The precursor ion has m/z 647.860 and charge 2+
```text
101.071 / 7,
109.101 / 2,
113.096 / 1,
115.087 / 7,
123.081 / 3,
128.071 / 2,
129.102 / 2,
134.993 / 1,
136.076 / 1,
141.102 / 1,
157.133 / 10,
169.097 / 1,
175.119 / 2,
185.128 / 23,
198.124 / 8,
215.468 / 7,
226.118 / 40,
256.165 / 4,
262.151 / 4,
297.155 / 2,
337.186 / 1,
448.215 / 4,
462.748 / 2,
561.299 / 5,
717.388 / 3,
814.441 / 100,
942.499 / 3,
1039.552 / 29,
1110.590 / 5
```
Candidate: ALAPQPGVLGESR
Reliability: 99%
Elemental formula: C56H95N17O18
Theoretical neutral mass: 1293.7041 Da
Share of listed intensity explained: 90%
Backbone bonds with an ion: 9 of 12
Assigned peaks: imm Q 101.071; internal-AP-CO 141.102; a2 157.133; internal-AP 169.097; y1 175.119; b2 185.128; internal-PQ-CO 198.124; internal-PQ 226.118; b3 256.165; y2 262.151; internal-APQ 297.155; y4 448.215; y9-H2O++ 462.748; y5 561.299; y7 717.388; y8 814.441; y9 942.499; y10 1039.552; y11 1110.590

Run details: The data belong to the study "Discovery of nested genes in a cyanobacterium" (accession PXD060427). Organism of origin: Synechocystis sp. PCC 6803. Digestion protease: trypsin. MS used: Q Exactive HF. Fragments with a clear isotope pattern were recalculated as singly charged ions.